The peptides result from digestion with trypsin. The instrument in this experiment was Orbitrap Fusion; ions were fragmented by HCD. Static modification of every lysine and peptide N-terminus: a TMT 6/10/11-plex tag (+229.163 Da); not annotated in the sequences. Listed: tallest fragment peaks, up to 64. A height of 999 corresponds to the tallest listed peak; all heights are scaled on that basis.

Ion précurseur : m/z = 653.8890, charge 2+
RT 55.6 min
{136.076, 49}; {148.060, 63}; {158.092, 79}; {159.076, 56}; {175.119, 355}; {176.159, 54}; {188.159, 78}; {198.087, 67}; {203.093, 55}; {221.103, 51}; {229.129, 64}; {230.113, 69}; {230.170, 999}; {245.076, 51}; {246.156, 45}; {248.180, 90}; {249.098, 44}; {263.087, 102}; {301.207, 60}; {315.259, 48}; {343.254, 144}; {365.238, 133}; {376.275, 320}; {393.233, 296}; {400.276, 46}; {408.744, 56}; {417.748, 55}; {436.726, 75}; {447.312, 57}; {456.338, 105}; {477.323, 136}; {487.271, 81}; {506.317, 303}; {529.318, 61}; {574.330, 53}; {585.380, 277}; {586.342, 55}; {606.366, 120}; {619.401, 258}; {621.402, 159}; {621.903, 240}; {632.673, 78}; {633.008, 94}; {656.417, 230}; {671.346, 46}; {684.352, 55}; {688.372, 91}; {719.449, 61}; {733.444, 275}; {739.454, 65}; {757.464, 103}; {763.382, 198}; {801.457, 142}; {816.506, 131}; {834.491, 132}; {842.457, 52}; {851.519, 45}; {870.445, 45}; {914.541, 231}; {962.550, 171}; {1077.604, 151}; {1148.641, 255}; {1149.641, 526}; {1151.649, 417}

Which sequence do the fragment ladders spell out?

In neutral form, the 2+ precursor at m/z 653.8890 has a mass of 1305.763 Da.

y ions: C-terminus first, starting mass water plus a proton (19.018):
y1 175.119: +156.101 = R
y2 246.156: +71.037 = A
y? 574.330: +328.174 = a gap, not read here
y? 688.372: +114.042 = N
y? 801.457: +113.085 = L/I
y? 914.541: +113.084 = L/I
How far from the last y ion to MH+? 392.23 = Y with the terminal +229.16

Stepping through the b ions from the N-terminus, beginning from a proton (1.007):
b1 393.233: +392.226 = Y with the terminal +229.16
b2 506.317: +113.084 = L/I
b3 619.401: +113.084 = L/I
b4 733.444: +114.043 = N
b5 834.491: +101.047 = T
b6 962.550: +128.059 = Q
Remainder from the last b ion to MH+ minus water: 326.21 = a gap, not read here

Joining the ladders at b 962.550 and y 246.156: 99.07 = V

YLLNTQVAR is the matched peptide, and its calculated mass is 1305.761 Da. The masses do not tell L from I, so that choice is not read from the ladders.

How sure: confident
Peaks accounted for: whole tag 230.170, y1 175.119, b2 506.317, b1 393.233, b4 733.444, b3 619.401, y8 914.541, b6 962.550, y7 801.457, a1 365.238, b5 834.491, y6 688.372, y1-NH3 158.092, y2-NH3 229.129, y5 574.330, imm(Y) 136.076, y6-NH3 671.346, y2 246.156